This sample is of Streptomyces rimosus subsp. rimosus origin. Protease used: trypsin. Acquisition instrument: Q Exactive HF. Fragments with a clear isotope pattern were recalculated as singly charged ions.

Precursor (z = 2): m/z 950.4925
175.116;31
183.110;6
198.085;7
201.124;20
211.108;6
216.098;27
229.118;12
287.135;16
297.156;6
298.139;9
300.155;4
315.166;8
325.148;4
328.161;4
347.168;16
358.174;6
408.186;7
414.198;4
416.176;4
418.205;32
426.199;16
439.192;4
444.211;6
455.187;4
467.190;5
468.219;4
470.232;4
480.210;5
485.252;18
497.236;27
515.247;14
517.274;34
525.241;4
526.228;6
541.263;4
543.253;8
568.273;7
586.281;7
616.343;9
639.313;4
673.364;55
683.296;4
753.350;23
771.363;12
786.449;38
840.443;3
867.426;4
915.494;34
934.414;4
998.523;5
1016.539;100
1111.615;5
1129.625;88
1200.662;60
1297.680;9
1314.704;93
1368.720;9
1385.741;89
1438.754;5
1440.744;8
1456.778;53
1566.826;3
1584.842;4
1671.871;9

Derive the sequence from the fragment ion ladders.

Precursor: m/z 950.4925; charge: 2+; neutral mass: 1898.970 Da.

y series, C-terminal end first, starting from the mass of water plus a proton (19.018):
y(n) 347.168: +328.150 = a stretch that the mass alone does not identify
y(n) 418.205: +71.037 = A
y(n) 517.274: +99.069 = V
y(n) 616.343: +99.069 = V
y(n) 673.364: +57.021 = G
y(n) 786.449: +113.085 = L/I
y(n) 915.494: +129.045 = E
y(n) 1016.539: +101.045 = T
y(n) 1129.625: +113.086 = L/I
y(n) 1200.662: +71.037 = A
y(n) 1314.704: +114.042 = N
y(n) 1385.741: +71.037 = A
y(n) 1456.778: +71.037 = A
y(n) 1584.842: +128.064 = Q
y(n) 1671.871: +87.029 = S
MH+ exceeds the last y ion by 228.11, corresponding to a mass that would fit D + L/I, or E + V, or M + P

b ladder, read from the N-terminal end, beginning with a proton (1.007):
b2 229.118: +228.111 = a mass that would fit D + L/I, or E + V, or M + P
b4 444.211: +215.093 = a mass that would fit N + T, or Q + S
b5 515.247: +71.036 = A
b6 586.281: +71.034 = A
b8 771.363: +185.082 = a mass that would fit A + N, or G + Q

These steps get as far as [228.111]SQAANALTELGVVA[328.150], leaving the gaps open. Each L may be isoleucine.

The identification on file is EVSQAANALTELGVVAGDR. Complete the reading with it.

Gap 228.111 -> EV (228.111)
Gap 328.150 -> GDR (328.150)
Peptide mass: 1898.970 Da (calculated).

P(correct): 0.99
Interpreted peaks:
mz,ion
347.168,y_3
418.205,y_4
517.274,y_5
616.343,y_6
673.364,y_7
786.449,y_8
915.494,y_9
1016.539,y_10
1129.625,y_11
1200.662,y_12
1314.704,y_13
1385.741,y_14
1456.778,y_15
1584.842,y_16
1671.871,y_17
229.118,b_2
444.211,b_4
515.247,b_5
586.281,b_6
771.363,b_8
998.523,y_10-H2O
1111.615,y_11-H2O
1297.680,y_13-NH3
1368.720,y_14-NH3
1566.826,y_16-H2O
211.108,b_2-H2O
298.139,b_3-H2O
426.199,b_4-H2O
497.236,b_5-H2O
568.273,b_6-H2O
683.296,b_7-NH3
753.350,b_8-H2O
867.426,b_9-NH3
201.124,a_2
216.098,int SQ
287.135,int SQA
297.156,int VSQ-H2O
300.155,int ELG
315.166,int VSQ
328.161,int AANA
358.174,int SQAA